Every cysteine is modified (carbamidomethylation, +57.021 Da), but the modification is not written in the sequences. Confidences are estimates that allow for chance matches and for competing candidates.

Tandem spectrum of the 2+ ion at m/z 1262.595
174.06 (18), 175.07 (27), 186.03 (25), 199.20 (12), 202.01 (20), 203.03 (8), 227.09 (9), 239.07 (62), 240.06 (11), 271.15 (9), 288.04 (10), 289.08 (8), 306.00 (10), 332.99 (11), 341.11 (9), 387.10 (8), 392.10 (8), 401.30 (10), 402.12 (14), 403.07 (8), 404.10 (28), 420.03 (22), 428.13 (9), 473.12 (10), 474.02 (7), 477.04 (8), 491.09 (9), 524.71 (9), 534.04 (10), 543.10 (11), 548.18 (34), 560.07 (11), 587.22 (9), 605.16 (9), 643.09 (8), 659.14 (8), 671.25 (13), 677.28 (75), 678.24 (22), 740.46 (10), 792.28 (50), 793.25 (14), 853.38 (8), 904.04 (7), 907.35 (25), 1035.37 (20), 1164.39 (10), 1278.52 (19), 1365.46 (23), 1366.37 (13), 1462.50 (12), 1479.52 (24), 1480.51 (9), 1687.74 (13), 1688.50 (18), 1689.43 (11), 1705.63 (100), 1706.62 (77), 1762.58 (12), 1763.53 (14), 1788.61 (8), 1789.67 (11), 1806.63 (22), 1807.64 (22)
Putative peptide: ANW(diox)SNITPENSNEKDDEFIIR, probability 0.90
PTMs: dioxidation on W3; Elemental formula: C107H162N30O41; Calculated mass: 2523.1514 Da; Share of listed intensity explained: 66%; Bond coverage: 18 of 20; Residues whose order the peaks leave open: A1-N2, P8-E9
Assignments: 175.07 y1; 186.03 b2; 288.04 y2; 387.10 b3-NH3; 401.30 y3; 404.10 b3; 473.12 b4-H2O; 491.09 b4; 548.18 y4; 587.22 b5-H2O; 605.16 b5; 677.28 y5; 678.24 y5 isotope; 740.46 y12(2+); 792.28 y6; 793.25 y6 isotope; 853.38 y14(2+); 904.04 y15(2+); 907.35 y7; 1035.37 y8; 1164.39 y9; 1278.52 y10; 1365.46 y11; 1366.37 y11 isotope; 1462.50 y12-NH3; 1479.52 y12; 1480.51 y12 isotope; 1687.74 y14-H2O; 1705.63 y14; 1706.62 y14 isotope; 1788.61 y15-H2O; 1789.67 y15-NH3; 1806.63 y15; 1807.64 y15 isotope

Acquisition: Species in the dataset: Vibrio cholerae O1 biovar El Tor str. N16961 and Vibrio phage ICP1_2006_E. Sample details: strain: ICP1_2006_Dha_E deltaCRISPR deltacas2-3; material: purified ICP1 virions; genotype: PLE-negative host; treatment: infection with ICP1_2006_Dha_E deltaCRISPR deltacas2-3 at MOI 2.5. The peptides come from proteins digested with trypsin. Instrument = Orbitrap Fusion Lumos; fragmentation = HCD. MS2 resolution: low (0.5 m/z tolerance).